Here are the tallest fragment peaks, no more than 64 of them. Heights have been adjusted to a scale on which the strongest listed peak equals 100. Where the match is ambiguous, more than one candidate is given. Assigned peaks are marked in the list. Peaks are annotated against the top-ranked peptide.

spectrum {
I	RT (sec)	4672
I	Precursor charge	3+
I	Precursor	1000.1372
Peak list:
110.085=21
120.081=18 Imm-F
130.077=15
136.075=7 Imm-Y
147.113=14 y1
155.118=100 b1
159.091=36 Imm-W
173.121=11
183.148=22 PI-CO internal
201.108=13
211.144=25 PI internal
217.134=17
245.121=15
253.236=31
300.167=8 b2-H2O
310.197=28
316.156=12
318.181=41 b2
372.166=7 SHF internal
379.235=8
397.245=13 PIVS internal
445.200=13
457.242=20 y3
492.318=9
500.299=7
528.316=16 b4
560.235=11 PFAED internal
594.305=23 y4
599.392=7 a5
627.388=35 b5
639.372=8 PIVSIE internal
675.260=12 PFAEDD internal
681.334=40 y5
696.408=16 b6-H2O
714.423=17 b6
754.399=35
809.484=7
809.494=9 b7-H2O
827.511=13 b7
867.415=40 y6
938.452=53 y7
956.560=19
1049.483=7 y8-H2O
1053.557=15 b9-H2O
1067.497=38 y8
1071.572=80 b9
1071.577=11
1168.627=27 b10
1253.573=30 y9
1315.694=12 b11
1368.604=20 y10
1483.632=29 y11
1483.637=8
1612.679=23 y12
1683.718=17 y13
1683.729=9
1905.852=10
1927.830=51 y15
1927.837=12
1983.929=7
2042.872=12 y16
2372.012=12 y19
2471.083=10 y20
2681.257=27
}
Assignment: (+26)-KYPIVSIEDPFAEDDWEAWSHFYK
Reliability: 0.90
Could also be: none close
Mods: an acetaldehyde adduct on the N-terminus; Error: +1.2 ppm; Share of listed intensity explained: 74%

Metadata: Digestion enzyme: trypsin.